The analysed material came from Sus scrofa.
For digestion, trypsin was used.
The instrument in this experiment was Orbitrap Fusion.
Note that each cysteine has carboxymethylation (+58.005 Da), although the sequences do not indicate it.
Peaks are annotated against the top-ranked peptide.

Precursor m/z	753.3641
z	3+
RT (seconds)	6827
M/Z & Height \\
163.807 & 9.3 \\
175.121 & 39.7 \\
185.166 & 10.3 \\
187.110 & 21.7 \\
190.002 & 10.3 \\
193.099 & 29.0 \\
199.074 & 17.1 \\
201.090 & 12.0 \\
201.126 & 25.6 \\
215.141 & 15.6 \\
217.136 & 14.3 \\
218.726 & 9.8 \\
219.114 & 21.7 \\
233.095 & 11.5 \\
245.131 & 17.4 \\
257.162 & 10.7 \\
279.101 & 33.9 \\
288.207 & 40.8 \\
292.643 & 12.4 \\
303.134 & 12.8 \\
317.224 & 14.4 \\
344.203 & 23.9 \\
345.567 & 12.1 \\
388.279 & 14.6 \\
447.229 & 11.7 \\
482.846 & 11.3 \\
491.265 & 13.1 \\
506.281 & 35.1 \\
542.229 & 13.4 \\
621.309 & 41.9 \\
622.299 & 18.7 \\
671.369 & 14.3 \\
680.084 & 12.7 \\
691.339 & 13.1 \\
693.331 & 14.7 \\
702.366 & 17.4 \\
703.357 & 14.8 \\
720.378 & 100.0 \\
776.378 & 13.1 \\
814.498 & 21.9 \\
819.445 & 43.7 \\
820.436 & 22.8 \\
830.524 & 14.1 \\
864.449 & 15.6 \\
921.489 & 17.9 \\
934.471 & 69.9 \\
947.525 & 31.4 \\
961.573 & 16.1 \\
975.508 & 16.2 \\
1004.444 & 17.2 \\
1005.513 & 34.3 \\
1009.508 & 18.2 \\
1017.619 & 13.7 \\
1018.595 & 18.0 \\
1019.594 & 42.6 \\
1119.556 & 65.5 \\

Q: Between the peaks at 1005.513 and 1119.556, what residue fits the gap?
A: That is a gap of 114.043, so it matches asparagine (N) (residue mass 114.043).

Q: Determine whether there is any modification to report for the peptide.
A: Yes, namely dioxidation on W17.

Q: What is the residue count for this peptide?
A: 19 residues long.

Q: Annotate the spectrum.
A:
- 175.12: y1
- 201.09: AE internal
- 219.11: FA internal
- 245.13: y3-NH3 2+
- 279.10: b2
- 288.21: y2
- 344.20: PFV internal
- 447.23: VFAE internal
- 506.28: y3
- 621.31: y4
- 693.33: b6
- 702.37: y5-H2O
- 703.36: y5-NH3
- 720.38: y5
- 819.45: y6
- 934.47: y7
- 1005.51: y8
- 1119.56: y9

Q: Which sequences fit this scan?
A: {"YDAPFVFAEVNADVVDW[+31.9898]IR": "probable, 90%"}

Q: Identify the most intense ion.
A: m/z 720.378 is due to y5, that is, the last 5 residues (VDWIR), charge 1+.

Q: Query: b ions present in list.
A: b2 and b6.

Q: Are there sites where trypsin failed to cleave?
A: No, none.

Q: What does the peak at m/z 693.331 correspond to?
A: That peak, m/z 693.331, is b6: the first 6 residues (YDAPFV), charge 1+.